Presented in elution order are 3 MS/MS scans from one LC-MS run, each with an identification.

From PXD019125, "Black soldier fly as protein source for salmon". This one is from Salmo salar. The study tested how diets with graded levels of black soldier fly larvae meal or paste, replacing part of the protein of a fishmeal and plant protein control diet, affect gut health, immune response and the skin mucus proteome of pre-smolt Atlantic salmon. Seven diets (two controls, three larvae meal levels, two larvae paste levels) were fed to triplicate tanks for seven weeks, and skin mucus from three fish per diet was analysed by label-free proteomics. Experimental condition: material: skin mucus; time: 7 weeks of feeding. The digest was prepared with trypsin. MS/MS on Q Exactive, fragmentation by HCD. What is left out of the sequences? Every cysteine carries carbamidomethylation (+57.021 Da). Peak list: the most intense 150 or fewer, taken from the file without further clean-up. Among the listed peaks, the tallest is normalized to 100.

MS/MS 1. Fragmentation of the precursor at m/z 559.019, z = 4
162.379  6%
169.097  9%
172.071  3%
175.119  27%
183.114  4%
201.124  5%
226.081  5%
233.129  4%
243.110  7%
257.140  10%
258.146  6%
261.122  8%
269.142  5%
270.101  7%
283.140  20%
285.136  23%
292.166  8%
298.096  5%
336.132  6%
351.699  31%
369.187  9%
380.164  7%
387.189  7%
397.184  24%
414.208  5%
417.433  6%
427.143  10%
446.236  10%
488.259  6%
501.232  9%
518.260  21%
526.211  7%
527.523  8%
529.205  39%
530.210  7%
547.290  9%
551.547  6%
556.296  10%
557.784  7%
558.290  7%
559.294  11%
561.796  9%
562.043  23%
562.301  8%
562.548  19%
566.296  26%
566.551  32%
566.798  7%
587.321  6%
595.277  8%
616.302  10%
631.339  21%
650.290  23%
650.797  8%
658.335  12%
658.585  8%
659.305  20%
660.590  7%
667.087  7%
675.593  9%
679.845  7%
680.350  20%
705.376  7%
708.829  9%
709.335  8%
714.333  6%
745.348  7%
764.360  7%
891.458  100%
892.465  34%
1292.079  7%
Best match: YKPANNQVECHPYLNQEK isolated at M+1 (90%)
Identified fragments:
ion	m/z
y4	518.260
y5	631.339
y7	891.458
y7^2	446.236
y10^2	659.305
y11^2	708.829
b2	292.166
y2-H2O	258.146
y3-NH3	387.189
y4-NH3	501.232
y10-H2O^2	650.290
y12-NH3^2	764.360
b5-H2O	556.296
int(PAN)	283.140
int(PANN)	397.184
int(ECH)	427.143
int(VECH)	526.211
int(PYLNQE)	745.348
y10-H2O^2 isotope	650.797
y11^2 isotope	709.335
y7 isotope	892.465

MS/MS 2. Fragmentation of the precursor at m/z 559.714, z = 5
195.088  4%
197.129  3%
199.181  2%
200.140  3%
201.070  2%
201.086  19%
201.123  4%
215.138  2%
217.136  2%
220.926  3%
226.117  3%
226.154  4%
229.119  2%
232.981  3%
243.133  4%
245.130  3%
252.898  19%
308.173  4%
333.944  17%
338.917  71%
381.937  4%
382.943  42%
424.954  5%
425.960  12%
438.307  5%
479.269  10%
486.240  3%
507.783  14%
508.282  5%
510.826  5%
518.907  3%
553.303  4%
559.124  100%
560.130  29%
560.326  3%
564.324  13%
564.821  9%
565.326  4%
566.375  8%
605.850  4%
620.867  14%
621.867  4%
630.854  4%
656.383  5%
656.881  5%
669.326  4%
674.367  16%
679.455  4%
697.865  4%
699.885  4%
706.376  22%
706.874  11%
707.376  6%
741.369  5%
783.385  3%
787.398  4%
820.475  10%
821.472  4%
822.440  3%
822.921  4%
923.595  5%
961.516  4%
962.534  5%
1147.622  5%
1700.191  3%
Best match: KPIVQLSKAEDSDAALLGHMMIVAKK isolated at M+1 (90%)
Identified fragments:
ion	m/z
y7	820.475
y8^2	479.269
y9^2	507.783
y10^2	564.324
y11^2	620.867
y12^2	656.383
b2	226.154
b4	438.307
b5	566.375
b6	679.455
b13^2	706.376
b13-NH3^2	697.865
int(LGH)	308.173
y9^2 isotope	508.282
y10^2 isotope	564.821
y10^2 2nd isotope	565.326
y12^2 isotope	656.881
b13^2 isotope	706.874
b13^2 2nd isotope	707.376
y7 isotope	821.472

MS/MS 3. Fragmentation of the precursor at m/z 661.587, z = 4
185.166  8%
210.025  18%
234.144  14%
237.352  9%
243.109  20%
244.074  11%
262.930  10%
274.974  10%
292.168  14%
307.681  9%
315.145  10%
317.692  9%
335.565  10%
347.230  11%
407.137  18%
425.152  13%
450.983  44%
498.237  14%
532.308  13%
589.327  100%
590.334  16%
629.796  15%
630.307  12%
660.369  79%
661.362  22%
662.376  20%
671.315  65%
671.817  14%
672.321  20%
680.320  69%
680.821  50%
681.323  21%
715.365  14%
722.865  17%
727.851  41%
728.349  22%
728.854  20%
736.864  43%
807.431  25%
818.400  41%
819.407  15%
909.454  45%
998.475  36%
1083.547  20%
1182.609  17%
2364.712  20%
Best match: CTYKPTLEGAHTIYVTFAGGQISK isolated at M+1 (90%)
Identified fragments:
ion	m/z
y2	234.144
y3	347.230
y5	532.308
y6	589.327
y8	807.431
b3	425.152
b11^2	629.796
b12^2	680.320
b13^2	736.864
b14^2	818.400
y22-NH3^2	1182.609
b2-H2O	244.074
b3-H2O	407.137
b12-H2O^2	671.315
b13-H2O^2	727.851
b16-H2O^2	909.454
int(GGQ)	243.109
y6 isotope	590.334
b12-H2O^2 isotope	671.817
b12-H2O^2 2nd isotope	672.321
b12^2 isotope	680.821
b12^2 2nd isotope	681.323
b13-H2O^2 isotope	728.349
b13-H2O^2 2nd isotope	728.854